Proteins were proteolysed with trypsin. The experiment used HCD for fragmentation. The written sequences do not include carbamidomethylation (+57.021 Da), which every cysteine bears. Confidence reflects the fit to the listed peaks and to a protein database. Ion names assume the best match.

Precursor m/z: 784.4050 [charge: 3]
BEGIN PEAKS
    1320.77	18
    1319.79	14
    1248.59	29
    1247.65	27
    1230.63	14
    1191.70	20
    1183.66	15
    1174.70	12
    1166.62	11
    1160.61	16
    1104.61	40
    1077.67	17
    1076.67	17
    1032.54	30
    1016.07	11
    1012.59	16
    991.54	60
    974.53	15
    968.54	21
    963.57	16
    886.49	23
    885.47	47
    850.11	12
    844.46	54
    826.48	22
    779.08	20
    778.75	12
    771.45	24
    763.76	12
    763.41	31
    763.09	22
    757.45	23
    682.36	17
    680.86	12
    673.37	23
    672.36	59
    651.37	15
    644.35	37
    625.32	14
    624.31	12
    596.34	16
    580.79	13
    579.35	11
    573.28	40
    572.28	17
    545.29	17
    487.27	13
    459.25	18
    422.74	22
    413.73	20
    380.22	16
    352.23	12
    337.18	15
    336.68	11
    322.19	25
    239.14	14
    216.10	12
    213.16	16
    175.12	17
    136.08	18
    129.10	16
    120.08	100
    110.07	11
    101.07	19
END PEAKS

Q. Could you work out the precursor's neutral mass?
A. 2350.193 Da [(m/z − 1.00728) × 3].

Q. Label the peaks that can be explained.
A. {"175.12": "y1 +R", "322.19": "y2 +F", "459.25": "y3 +H", "573.28": "y4 +N", "672.36": "y5 +V", "336.68": "y5++", "885.47": "y7 +NV", "580.79": "y9++ +QM[Oxidation]", "624.31": "y10++ +S", "545.29": "b5", "644.35": "b6 +V", "757.45": "b7 +L", "844.46": "b8 +S", "422.74": "b8++", "991.54": "b9 +F", "1104.61": "b10 +L", "572.28": "y9-NH3++", "413.73": "b8-H2O++", "974.53": "b9-NH3", "487.27": "b9-H2O++", "651.37": "b12-H2O++", "213.16": "int VL", "216.10": "int SQ", "101.07": "imm(Q)", "110.07": "imm(H)", "120.08": "imm(F)"}

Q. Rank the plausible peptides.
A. RPGSFVLSFLSQM[Oxidation]NVVNHFR
Posterior probability: 0.99
Runners-up: none